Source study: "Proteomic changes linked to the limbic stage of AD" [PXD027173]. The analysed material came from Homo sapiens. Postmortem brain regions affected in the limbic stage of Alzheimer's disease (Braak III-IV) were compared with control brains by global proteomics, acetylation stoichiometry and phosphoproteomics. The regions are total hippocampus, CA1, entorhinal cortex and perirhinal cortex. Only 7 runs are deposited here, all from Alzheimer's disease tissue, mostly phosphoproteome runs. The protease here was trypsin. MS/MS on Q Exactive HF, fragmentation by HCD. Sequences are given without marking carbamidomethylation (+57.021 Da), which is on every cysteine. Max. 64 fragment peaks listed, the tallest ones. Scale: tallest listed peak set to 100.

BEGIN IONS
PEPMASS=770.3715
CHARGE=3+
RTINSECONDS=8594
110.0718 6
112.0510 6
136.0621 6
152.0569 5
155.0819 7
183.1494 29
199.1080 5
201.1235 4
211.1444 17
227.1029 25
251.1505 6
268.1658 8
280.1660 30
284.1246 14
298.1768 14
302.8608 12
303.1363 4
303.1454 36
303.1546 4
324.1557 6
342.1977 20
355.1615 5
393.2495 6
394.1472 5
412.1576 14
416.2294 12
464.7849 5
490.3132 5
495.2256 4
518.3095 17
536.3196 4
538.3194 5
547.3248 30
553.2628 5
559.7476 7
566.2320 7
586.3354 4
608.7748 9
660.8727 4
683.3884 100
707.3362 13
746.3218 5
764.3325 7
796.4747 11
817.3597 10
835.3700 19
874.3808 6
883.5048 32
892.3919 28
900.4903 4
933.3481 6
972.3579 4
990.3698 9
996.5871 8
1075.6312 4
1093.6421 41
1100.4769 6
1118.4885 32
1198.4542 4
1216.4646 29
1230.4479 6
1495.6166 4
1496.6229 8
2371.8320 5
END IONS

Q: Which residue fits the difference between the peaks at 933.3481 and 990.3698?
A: A residue mass of 57.0215, that of glycine (G), matches the observed gap of 57.0217.

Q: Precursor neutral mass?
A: 2308.093 Da, calculated as (m/z − 1.00728) × 3.

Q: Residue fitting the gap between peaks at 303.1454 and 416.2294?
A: The observed gap, 113.0840, agrees with the residue mass of leucine or isoleucine (L/I), 113.0841.

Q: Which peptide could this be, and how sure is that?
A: GGGGGGS[Phospho]PGPTAGPEPLSLPGILHF, almost certain, 99%

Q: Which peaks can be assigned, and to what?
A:
* 110.0718 = immonium H
* 155.0819 = int(PG)
* 183.1494 = int(PL-CO)
* 199.1080 = int(PT)
* 201.1235 = int(LS)
* 211.1444 = int(PL)
* 227.1029 = int(PE)
* 251.1505 = int(LH)
* 268.1658 = int(LPG)
* 280.1660 = int(PLS-H2O)
* 284.1246 = int(GPE)
* 298.1768 = int(PLS)
* 303.1454 = y2
* 324.1557 = int(PEP)
* 342.1977 = y6 2+
* 355.1615 = int(AGPE)
* 412.1576 = b7-H3PO4
* 416.2294 = y3
* 518.3095 = int(PGILH)
* 538.3194 = y10-H2O 2+
* 547.3248 = y10 2+
* 553.2628 = int(PTAGPE)
* 566.2320 = b9-H3PO4
* 586.3354 = y5
* 683.3884 = y6
* 764.3325 = b11-H3PO4
* 796.4747 = y7
* 835.3700 = b12-H3PO4
* 883.5048 = y8
* 892.3919 = b13-H3PO4
* 900.4903 = y18 2+
* 933.3481 = b12
* 972.3579 = b13-H2O
* 990.3698 = b13
* 996.5871 = y9
* 1075.6312 = y10-H2O
* 1093.6421 = y10
* 1118.4885 = b15-H3PO4
* 1198.4542 = b15-H2O
* 1216.4646 = b15
* 1495.6166 = b18-H2O